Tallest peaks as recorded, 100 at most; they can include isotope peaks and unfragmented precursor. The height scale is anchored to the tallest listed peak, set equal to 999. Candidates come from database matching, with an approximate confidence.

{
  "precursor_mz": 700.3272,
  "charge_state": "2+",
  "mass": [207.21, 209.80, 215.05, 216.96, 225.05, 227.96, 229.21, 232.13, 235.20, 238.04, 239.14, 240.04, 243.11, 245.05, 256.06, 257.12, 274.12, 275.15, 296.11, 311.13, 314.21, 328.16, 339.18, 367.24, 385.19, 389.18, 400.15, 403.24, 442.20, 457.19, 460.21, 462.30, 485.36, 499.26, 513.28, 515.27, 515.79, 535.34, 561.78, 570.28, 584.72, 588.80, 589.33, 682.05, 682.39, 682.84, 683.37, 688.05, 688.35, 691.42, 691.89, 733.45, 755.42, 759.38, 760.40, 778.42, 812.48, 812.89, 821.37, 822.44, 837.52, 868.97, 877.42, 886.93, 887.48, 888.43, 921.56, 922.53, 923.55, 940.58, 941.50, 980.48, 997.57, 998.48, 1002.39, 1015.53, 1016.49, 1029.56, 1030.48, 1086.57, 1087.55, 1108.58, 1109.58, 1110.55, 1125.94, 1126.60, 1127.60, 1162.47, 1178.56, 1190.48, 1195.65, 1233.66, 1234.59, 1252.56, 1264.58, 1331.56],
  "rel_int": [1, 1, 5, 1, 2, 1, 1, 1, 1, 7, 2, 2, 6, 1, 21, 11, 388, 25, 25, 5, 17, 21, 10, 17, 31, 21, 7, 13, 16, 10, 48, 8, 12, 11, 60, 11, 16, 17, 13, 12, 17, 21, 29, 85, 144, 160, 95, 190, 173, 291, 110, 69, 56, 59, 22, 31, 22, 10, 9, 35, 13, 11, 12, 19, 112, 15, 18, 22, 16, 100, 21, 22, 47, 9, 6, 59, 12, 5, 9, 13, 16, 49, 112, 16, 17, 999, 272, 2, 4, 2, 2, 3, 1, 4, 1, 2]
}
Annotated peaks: y3 +PSA (274.12) | y5 +GE (460.21) | y8 +NGQ (759.38) | y9 +Q (887.48) | y10 +Q (1015.53) | b5 (513.28) | b7 +QN (755.42) | b8 +G (812.48) | b9 +Q (940.58) | b11 +GE (1126.60) | b3-18 (296.11) | b9-18 (922.53) | b10-17 (980.48) | b11-18 (1108.58) | b11-17 (1109.58) | prec-18(2+) (691.42) | y8 M+1 (760.40) | y9 M+1 (888.43) | b9 M+1 (941.50) | y10 M+1 (1016.49) | b11-17 M+1 (1110.55) | b11 M+1 (1127.60)
Call: EIAAQQNGQGEPSA 99%
Theoretical neutral mass: 1398.6375 Da
Error: +1.7 ppm
Backbone bonds with an ion: 7 of 13
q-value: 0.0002
Protein match: Thioredoxin (BAE27_10445, A0A1E7YL84)
Protein positions: 114-127
Species: Acidithiobacillus caldus
Order taken from the database: E1-A4, G10-E11, P12-A14

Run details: The sample under study is from Acidithiobacillus caldus. The sample: material: planktonic cells. Proteins were cut into peptides with trypsin. Instrument: LTQ Orbitrap Elite. Fragment masses are of low resolution, good to about 0.5 m/z.